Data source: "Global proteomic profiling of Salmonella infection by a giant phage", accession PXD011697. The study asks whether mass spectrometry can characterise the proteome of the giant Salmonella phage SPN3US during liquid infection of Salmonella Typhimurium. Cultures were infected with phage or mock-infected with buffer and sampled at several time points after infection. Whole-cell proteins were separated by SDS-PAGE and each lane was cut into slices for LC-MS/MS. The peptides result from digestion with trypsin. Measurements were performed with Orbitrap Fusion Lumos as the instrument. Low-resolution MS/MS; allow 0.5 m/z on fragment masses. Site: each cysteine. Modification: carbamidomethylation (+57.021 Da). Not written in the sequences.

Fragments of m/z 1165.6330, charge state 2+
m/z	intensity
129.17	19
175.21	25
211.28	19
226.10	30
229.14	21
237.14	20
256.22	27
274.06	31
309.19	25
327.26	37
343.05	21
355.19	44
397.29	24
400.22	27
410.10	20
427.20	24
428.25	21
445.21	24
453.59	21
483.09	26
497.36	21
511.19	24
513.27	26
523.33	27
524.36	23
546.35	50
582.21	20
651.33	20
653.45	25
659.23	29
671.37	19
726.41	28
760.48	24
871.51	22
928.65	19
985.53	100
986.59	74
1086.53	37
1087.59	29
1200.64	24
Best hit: EGSVVGAAEALFLTPQTITGQIK, probability 0.90
Elemental formula: C104H172N26O34
Matched intensity: 48%
Bonds covered: 8 of 22
Interpreted peaks:
b3: 274.06
b4-H2O: 355.19
y4-H2O: 427.20
y4: 445.21
b6-H2O: 511.19
y5: 546.35
b7-H2O: 582.21
y6: 659.23
b8: 671.37
y7: 760.48
b10 or y8-NH3: 871.51
y9: 985.53
y9 isotope: 986.59
y10: 1086.53
y10 isotope: 1087.59